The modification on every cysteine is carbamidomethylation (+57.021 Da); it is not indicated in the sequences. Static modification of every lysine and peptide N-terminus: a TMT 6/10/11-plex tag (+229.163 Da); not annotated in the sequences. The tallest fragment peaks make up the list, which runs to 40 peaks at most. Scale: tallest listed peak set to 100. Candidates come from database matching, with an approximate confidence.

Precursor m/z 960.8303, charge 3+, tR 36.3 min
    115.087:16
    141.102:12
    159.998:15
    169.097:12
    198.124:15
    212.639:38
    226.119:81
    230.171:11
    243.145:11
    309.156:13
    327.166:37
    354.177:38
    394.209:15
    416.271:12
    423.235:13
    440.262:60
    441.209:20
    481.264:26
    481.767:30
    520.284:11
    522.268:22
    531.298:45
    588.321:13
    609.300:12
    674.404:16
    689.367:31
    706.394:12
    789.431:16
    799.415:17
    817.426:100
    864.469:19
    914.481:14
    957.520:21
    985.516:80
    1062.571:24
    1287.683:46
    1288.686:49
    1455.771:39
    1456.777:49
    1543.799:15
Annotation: 440.262 = y4; 864.469 = y8; 481.264 = y9++ +P; 1062.571 = y10 +T; 1287.683 = y12 +PQ; 1455.771 = y14 +PA; 416.271 = b2 +SV; 531.298 = b3 +D; 588.321 = b4 +G; 689.367 = b5 +T; 817.426 = b6 +Q; 914.481 = b7 +P; 985.516 = b8 +A; 423.235 = y4-NH3; 799.415 = b6-H2O; 789.431 = a6; 957.520 = a8; 141.102 = internal-PA-CO; 169.097 = internal-PA; 198.124 = internal-QP-CO; 226.119 = internal-QP; 309.156 = internal-TQP-H2O; 327.166 = internal-TQP; 354.177 = internal-PQQ; 394.209 = internal-QPAP; 441.209 = internal-PQQS; 522.268 = internal-PAPQQ; 609.300 = internal-PAPQQS; 230.171 = tag ion; 481.767 = y9++ isotope; 1288.686 = y12 isotope; 1456.777 = y14 isotope
Interpretation: SVDGTQPAPQQSPAPQTPPAQQPPAR (prob. 99%)
Calculated monoisotopic mass: 2879.4729 Da
Explained intensity: 88%
Backbone bonds with an ion: 13 of 25
Neutral mass: 2879.469 Da
Order not fixed by the main ion series: S1-V2, P9-S12, P13-A14, P15-Q16, P19-Q22, P23-R26

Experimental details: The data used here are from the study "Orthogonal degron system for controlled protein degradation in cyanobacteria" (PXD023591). The material is from Synechococcus elongatus PCC 7942 = FACHB-805. The sample: strain: PCC 7942; method: TMT labelling, nanoLC-MS/MS Q Exactive HF-X, HCD DDA; mixed conditions: uninduced, 2 h induced, 4 h induced degron system (3 replicates each). Digestion: trypsin.